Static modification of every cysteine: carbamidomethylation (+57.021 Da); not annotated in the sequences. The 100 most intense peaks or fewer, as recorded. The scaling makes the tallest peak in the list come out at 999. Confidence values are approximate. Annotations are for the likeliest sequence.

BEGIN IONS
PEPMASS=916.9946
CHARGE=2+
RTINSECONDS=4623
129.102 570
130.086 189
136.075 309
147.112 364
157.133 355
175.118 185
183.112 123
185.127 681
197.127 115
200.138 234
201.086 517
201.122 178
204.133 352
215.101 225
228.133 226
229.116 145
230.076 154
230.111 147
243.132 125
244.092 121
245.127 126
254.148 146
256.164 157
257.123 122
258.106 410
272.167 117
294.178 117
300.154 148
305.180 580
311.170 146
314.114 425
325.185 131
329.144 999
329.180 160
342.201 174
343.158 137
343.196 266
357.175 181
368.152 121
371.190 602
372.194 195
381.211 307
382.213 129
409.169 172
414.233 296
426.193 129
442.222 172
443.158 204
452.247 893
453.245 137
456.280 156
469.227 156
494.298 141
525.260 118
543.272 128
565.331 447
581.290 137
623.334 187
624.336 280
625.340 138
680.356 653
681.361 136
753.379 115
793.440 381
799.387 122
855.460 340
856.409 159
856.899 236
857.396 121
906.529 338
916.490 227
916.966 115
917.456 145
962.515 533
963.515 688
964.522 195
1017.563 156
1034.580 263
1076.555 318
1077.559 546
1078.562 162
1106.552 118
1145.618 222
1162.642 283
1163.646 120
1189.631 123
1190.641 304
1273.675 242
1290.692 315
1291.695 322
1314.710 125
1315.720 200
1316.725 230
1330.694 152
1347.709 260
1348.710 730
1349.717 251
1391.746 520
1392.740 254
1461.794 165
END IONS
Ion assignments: 147.112 [y1], 204.133 [y2], 305.180 [y3], 452.247 [y4], 565.331 [y5], 680.356 [y6], 793.440 [y7], 906.529 [y8], 1034.580 [y9], 1162.642 [y10], 1290.692 [y11], 1391.746 [y12], 215.101 [b2], 329.144 [b3], 442.222 [b4], 543.272 [b5], 799.387 [b7], 129.102 [y1-H2O], 130.086 [y1-NH3], 1017.563 [y9-NH3], 1145.618 [y10-NH3], 1273.675 [y11-NH3], 525.260 [b5-H2O], 414.233 [a4], 311.170 [NLT-H2O internal], 325.185 [LTQ-H2O internal], 329.180 [NLT internal], 342.201 [LID internal], 343.158 [DNL internal], 343.196 [LTQ internal], 681.361 [y6 isotope], 1163.646 [y10 isotope], 1291.695 [y11 isotope], 1392.740 [y12 isotope]
Sequence: VDNLTQQQLIDIFTGK
Confidence: confident
PTMs: none; Chemical formula: C81H133N21O27; Error: +3.6 ppm; Share of listed intensity explained: 41%; Bond coverage: 14 of 15; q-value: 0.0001

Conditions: Organism: Moorella thermoacetica ATCC 39073. Sample details: strain: ATCC 39073; material: spores; treatment: sporulation at 55 °C; medium: meat liver agar; extract: total spore protein extract. Cleavage enzyme: trypsin. Instrument: Exactive Plus; fragmentation: HCD.